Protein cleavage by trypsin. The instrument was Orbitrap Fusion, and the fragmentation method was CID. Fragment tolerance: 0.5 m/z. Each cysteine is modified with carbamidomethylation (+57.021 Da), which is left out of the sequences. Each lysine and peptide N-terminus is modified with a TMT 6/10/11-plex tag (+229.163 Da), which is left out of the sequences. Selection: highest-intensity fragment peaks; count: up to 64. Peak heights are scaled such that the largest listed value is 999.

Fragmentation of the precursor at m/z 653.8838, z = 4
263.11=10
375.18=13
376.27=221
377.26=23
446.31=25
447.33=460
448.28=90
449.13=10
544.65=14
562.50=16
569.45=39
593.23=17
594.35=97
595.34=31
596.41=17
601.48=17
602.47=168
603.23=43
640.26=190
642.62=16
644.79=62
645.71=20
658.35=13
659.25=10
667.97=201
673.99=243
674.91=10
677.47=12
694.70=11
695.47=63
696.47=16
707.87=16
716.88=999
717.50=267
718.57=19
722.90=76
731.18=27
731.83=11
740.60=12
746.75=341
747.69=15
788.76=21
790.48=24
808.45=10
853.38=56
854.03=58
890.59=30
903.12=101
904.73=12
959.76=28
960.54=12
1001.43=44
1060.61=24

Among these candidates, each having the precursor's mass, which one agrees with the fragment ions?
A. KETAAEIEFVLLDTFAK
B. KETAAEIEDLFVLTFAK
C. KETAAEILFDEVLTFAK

Option C, KETAAEILFDEVLTFAK. b and y ions with a match: 9 for A, 12 for B and 14 for C.

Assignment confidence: firm
Fragment assignments:
376.27 y1
377.26 y1 13C
447.33 y2
448.28 y2 13C
594.35 y3
595.34 y3 13C
695.47 y4
696.47 y4 13C
790.48 y5-H2O
853.38 b11²⁺
890.59 y6-NH3
903.12 b12²⁺